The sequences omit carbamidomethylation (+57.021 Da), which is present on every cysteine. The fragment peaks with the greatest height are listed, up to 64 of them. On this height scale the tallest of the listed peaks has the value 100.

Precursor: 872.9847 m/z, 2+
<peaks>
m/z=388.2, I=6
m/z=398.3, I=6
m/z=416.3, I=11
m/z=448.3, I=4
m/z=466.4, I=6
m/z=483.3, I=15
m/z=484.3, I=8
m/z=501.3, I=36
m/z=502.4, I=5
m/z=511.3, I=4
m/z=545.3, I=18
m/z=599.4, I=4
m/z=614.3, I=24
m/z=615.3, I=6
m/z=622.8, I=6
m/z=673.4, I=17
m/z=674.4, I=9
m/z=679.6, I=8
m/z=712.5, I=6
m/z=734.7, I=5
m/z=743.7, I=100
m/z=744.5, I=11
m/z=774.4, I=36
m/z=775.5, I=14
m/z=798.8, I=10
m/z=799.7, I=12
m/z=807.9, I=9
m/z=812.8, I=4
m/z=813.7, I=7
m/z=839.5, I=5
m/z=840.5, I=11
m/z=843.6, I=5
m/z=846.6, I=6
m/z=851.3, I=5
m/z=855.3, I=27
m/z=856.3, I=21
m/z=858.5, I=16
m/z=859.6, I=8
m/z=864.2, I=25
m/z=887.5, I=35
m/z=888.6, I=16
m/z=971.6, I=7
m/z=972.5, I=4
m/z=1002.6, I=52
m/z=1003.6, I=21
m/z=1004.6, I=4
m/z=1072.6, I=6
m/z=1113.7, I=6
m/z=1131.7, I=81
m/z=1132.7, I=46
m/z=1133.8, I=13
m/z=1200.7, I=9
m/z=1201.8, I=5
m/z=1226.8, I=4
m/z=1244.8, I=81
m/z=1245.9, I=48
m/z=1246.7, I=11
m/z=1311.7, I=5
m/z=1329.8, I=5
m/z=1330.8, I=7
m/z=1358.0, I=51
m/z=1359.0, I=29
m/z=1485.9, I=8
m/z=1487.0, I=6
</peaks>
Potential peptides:
#1 MQKLIEDITKEQLR (99%)
Modified residues: none
Calculated mass: 1743.9553 Da
Explained intensity: 82%
From protein: Large ribosomal subunit protein bL19 (rplS, O31742)
Protein positions: 1-14
Stretches of unproven order: M1-Q2, Q12-R14
Ion assignments:
<peaks>
m/z=388.2, I=6 b(3)
m/z=398.3, I=6 y(3)-H2O
m/z=416.3, I=11 y(3)
m/z=448.3, I=4 unassigned
m/z=466.4, I=6 unassigned
m/z=483.3, I=15 b(4)-H2O
m/z=484.3, I=8 unassigned
m/z=501.3, I=36 b(4)
m/z=502.4, I=5 b(4) M+1
m/z=511.3, I=4 unassigned
m/z=545.3, I=18 y(4)
m/z=599.4, I=4 unassigned
m/z=614.3, I=24 b(5)
m/z=615.3, I=6 b(5) M+1
m/z=622.8, I=6 y(10)^2
m/z=673.4, I=17 y(5)
m/z=674.4, I=9 y(5) M+1
m/z=679.6, I=8 y(11)^2
m/z=712.5, I=6 unassigned
m/z=734.7, I=5 unassigned
m/z=743.7, I=100 y(12)^2
m/z=744.5, I=11 unassigned
m/z=774.4, I=36 y(6)
m/z=775.5, I=14 y(6) M+1
m/z=798.8, I=10 unassigned
m/z=799.7, I=12 unassigned
m/z=807.9, I=9 unassigned
m/z=812.8, I=4 unassigned
m/z=813.7, I=7 unassigned
m/z=839.5, I=5 unassigned
m/z=840.5, I=11 b(7)-H2O
m/z=843.6, I=5 unassigned
m/z=846.6, I=6 unassigned
m/z=851.3, I=5 unassigned
m/z=855.3, I=27 unassigned
m/z=856.3, I=21 unassigned
m/z=858.5, I=16 b(7)
m/z=859.6, I=8 b(7) M+1
m/z=864.2, I=25 parent-H2O^2
m/z=887.5, I=35 y(7)
m/z=888.6, I=16 y(7) M+1
m/z=971.6, I=7 b(8)
m/z=972.5, I=4 b(8) M+1
m/z=1002.6, I=52 y(8)
m/z=1003.6, I=21 y(8) M+1
m/z=1004.6, I=4 unassigned
m/z=1072.6, I=6 b(9)
m/z=1113.7, I=6 y(9)-H2O
m/z=1131.7, I=81 y(9)
m/z=1132.7, I=46 y(9) M+1
m/z=1133.8, I=13 unassigned
m/z=1200.7, I=9 b(10)
m/z=1201.8, I=5 b(10) M+1
m/z=1226.8, I=4 y(10)-H2O
m/z=1244.8, I=81 y(10)
m/z=1245.9, I=48 y(10) M+1
m/z=1246.7, I=11 unassigned
m/z=1311.7, I=5 b(11)-H2O
m/z=1329.8, I=5 b(11)
m/z=1330.8, I=7 unassigned
m/z=1358.0, I=51 y(11)
m/z=1359.0, I=29 y(11) M+1
m/z=1485.9, I=8 y(12)
m/z=1487.0, I=6 y(12) M+1
</peaks>

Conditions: Derived from Bacillus subtilis subsp. subtilis str. 168. Sample conditions: strain: 168 trp+; material: cells (intracellular proteins); extract: Arg-C digest; method: LTQ Orbitrap Elite, CID. Fragmentation: CID. Expect fragment mass errors of up to 0.5 m/z.